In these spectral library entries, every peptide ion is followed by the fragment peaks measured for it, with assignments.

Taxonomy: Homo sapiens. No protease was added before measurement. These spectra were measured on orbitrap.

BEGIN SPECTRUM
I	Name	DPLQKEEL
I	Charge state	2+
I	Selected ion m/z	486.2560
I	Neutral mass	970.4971
m/e	intensity	assignment
120.081	0.112
125.071	0.142
129.103	0.718
132.102	0.646	y1
157.098	0.323
183.150	0.367
185.092	1.000	a2
193.134	0.121
195.113	0.111
196.061	0.147
197.129	0.156
211.145	0.130
213.088	0.536	b2
221.129	0.147
233.150	0.155
239.151	0.335
240.135	0.498
242.150	0.198
243.134	0.269	y2-H2O
254.161	0.101
257.161	0.106
284.161	0.104
291.134	0.096
308.161	0.093	b3-H2O
326.172	0.151	b3
333.156	0.164
339.204	0.134	internal PLQ
351.167	0.145
369.177	0.184	internal KEE-H2O
386.204	0.150	internal QKE
387.187	0.096	internal KEE
428.744	0.135	y7++
454.231	0.121	b4
454.278	0.196
471.304	0.098
498.220	0.149
499.289	0.234	internal LQKE
515.247	0.123	internal QKEE
518.283	0.451	y4
554.340	0.105
578.332	0.096
582.336	0.377
584.295	0.195
611.304	0.116
625.379	0.301
628.330	0.403	y5-H2O
629.317	0.387	y5-NH3
646.343	0.256	y5
653.373	0.263
683.487	0.104
689.405	0.107
711.368	0.095	b6
712.413	0.246
722.396	0.249
725.383	0.166	internal PLQKEE
740.403	0.240
759.425	0.234	y6
785.453	0.148
786.456	0.808
813.460	0.234
827.416	0.091
841.454	0.094
857.538	0.111
970.616	0.236
END SPECTRUM
ID confidence: 0.99

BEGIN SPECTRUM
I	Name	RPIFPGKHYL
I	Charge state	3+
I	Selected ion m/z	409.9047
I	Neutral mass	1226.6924
m/e	intensity	assignment
120.081	1.000	imm. F
129.103	0.075
132.102	0.035	y1
136.076	0.261	imm. Y
141.114	0.015
157.109	0.049
183.150	0.016	internal PI-CO
186.124	0.031	internal GK
195.113	0.026
211.145	0.017	internal PI
212.176	0.013
231.125	0.302
237.135	0.030	b2-NH3
244.157	0.014
253.178	0.014
254.162	0.158	b2
264.208	0.012
273.136	0.062	internal HY-CO
283.177	0.088	internal PGK
290.188	0.014
292.154	0.017
295.167	0.046	y2
301.131	0.117	internal HY
305.173	0.042
308.197	0.025
311.147	0.011
319.141	0.039
321.241	0.102
323.184	0.023	internal GKH
339.251	0.228	a3
349.236	0.099	b3-H2O
367.246	0.721	b3
392.243	0.024
402.226	0.170
420.236	0.034	internal PGKH
432.225	0.166	y3
469.292	0.038
486.251	0.049	internal GKHY
486.320	0.256	a4
514.315	0.178	b4
541.371	0.017
555.306	0.104
560.321	0.029	y4
565.288	0.032
573.295	0.016
583.301	0.079	internal PGKHY
601.310	0.061
617.342	0.072	y5
660.297	0.020
668.389	0.059	b6
685.416	0.099
696.385	0.031
714.395	0.290	y6
733.534	0.012
735.543	0.032
779.463	0.013	b7-NH3
796.485	0.081	b7
801.389	0.041
856.529	0.014
905.547	0.043	a8
915.538	0.137	b8-H2O
933.543	0.020	b8
1017.617	0.027
1096.610	0.011	b9
END SPECTRUM
ID confidence: 0.99

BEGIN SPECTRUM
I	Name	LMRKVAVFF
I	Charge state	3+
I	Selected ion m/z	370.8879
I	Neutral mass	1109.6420
m/e	intensity	assignment
120.081	1.000	imm. F
129.103	0.017
131.049	0.014
143.118	0.027	internal VA-CO
166.087	0.175	y1
169.134	0.010
171.113	0.011	internal VA
233.165	0.088
261.160	0.013
271.123	0.014
285.010	0.132
288.150	0.012	internal MR
355.071	0.088
401.233	0.011	b3
416.244	0.012	internal MRK
487.319	0.010
515.312	0.011	internal MRKV
529.329	0.018	b4
548.303	0.013
554.378	0.027
558.355	0.053
565.328	0.017
578.303	0.015
583.376	0.017
586.349	0.079
600.405	0.042	a5
610.387	0.034	b5-H2O
628.399	0.025	b5
640.397	0.016
654.451	0.020
657.424	0.167
671.440	0.077	a6
676.398	0.032
685.419	0.133
699.434	0.095	b6
730.444	0.030
747.473	0.052
753.491	0.025
757.447	0.059
770.509	0.263	a7
773.488	0.010
775.469	0.030
798.503	0.081	b7
801.518	0.014
818.509	0.059
846.504	0.027
872.554	0.013
917.576	0.063
END SPECTRUM
ID confidence: 0.85

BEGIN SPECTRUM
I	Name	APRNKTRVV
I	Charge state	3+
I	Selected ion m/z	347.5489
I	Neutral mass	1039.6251
m/e	intensity	assignment
129.103	0.098
132.102	0.016
136.062	0.037
141.103	0.020	a2
143.118	0.031
171.113	0.018
185.104	0.015
241.130	0.015
254.162	0.050
279.157	0.013
286.840	0.067
295.184	0.013
310.519	0.401
317.867	0.016
350.205	0.034
368.203	0.017	internal PRN
371.216	0.027
371.708	0.081
373.257	0.039	y3
380.221	0.027
394.729	0.049
407.226	0.235
415.740	0.077
451.271	0.102
454.764	0.036
455.253	0.023
456.760	0.053
463.277	0.027
463.768	0.364
465.274	0.027
472.282	0.089
474.305	0.129	y4
476.297	0.025	y8-H2O++
479.274	0.019
486.293	0.041
496.301	0.072	internal PRNK
513.303	0.048
515.307	0.014
602.400	0.024	y5
612.357	0.025
693.386	0.051
707.370	0.014
716.442	0.062	y6
724.398	0.031
736.425	0.044
751.432	0.013
753.451	0.060	internal PRNKTR
771.464	0.075
795.430	0.036
807.503	0.036
838.467	0.037
840.493	0.039
853.502	0.118
855.492	0.100
855.518	0.013	y7-NH3
870.529	0.392
872.542	0.062	y7
902.517	0.041
911.527	0.043
935.548	0.054
941.564	0.022
952.571	0.272	y8-NH3
969.597	1.000	y8
1023.599	0.018
END SPECTRUM
ID confidence: 0.99